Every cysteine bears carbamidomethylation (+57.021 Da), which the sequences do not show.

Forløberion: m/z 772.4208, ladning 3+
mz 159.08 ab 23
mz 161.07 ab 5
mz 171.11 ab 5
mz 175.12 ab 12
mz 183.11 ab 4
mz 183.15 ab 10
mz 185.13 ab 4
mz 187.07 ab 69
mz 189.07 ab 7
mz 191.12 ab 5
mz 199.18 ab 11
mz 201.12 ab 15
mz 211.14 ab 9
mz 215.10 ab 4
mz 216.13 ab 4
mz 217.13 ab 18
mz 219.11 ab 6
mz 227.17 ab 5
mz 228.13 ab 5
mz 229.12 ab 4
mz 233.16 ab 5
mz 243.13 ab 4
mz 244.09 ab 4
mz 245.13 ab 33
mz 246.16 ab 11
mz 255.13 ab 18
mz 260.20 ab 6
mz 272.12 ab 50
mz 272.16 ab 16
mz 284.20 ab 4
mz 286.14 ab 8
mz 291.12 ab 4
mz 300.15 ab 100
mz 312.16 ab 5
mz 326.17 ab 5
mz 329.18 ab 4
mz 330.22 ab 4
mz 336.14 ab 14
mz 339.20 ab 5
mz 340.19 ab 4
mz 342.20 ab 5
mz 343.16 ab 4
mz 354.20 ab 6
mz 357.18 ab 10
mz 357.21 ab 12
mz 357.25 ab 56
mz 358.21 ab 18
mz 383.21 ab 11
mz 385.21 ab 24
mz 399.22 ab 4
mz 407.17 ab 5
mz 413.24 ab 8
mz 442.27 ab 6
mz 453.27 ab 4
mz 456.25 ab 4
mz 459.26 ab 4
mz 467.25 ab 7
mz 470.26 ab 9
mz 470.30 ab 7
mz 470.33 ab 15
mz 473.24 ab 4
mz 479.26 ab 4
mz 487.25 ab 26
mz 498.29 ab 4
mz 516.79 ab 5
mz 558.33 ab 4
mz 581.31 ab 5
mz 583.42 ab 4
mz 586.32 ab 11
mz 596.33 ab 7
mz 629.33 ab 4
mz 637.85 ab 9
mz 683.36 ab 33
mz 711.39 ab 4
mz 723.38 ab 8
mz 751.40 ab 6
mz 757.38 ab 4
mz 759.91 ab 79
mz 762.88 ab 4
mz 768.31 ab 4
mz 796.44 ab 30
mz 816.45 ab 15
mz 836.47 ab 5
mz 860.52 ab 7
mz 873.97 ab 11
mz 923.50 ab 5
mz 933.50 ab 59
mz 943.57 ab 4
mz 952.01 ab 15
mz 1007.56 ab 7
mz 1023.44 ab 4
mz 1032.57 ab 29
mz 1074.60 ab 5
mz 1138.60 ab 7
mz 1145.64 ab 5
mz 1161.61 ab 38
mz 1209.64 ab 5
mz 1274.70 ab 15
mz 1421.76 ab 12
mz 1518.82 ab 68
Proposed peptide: DALLGVDIPFIEVHLSNVHAR 99%
Mods: none | Formula: C105H167N29O30 | Intensity explained: 76% | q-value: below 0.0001 | Protein: 3-dehydroquinate dehydratase (aroQ, B6ENA0) | Residues: 90-110 | Protein's organism: Aliivibrio salmonicida | Order taken from the database: D1-A2, N17-V18
What each peak is:
mz,ion
159.08,a2
171.11,internal LG
175.12,y1
183.11,internal LS-H2O
183.15,internal IP-CO
185.13,internal AL
187.07,b2
199.18,internal LL-CO
201.12,internal LS
211.14,internal IP
215.10,internal VD
217.13,internal PF-CO
227.17,internal LL
229.12,internal DI
243.13,internal IE
245.13,internal PF
246.16,y2
272.12,internal GVD
272.16,a3
284.20,internal LLG
300.15,b3
326.17,internal DIP
342.20,internal IEV
358.21,internal IPF
383.21,y3
385.21,internal LGVD
413.24,b4
442.27,a5
467.25,y8 2+
470.26,b5
473.24,internal DIPF
479.26,internal IEVH
487.25,internal PFIE
516.79,y9 2+
581.31,y10 2+
586.32,internal PFIEV
596.33,y5
637.85,y11 2+
683.36,y6
711.39,y12 2+
723.38,internal PFIEVH
751.40,b14-H2O 2+
759.91,y13 2+
796.44,y7
816.45,y14 2+
873.97,y15 2+
923.50,y16 2+
933.50,y8
952.01,y17 2+
1032.57,y9
1161.61,y10
1274.70,y11
1421.76,y12
1518.82,y13
Probable co-eluting peptide: GMFAMM(ox)NYLLPLK (2+), giving b2 189.07, y2 260.20, b3 336.14, y3 357.25, b4 407.17, y4 470.33, y5 583.42, y7 860.52, y8 1007.56, y9 1138.60, y10 1209.64

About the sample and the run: Organism(s): Aliivibrio salmonicida LFI1238. Recorded for this sample: strain: LFI1238; medium: minimal medium with 1% beta-chitin as sole carbon source; time: mid-exponential phase. enzyme=trypsin. The instrument in this experiment was Q Exactive; ions were fragmented by HCD.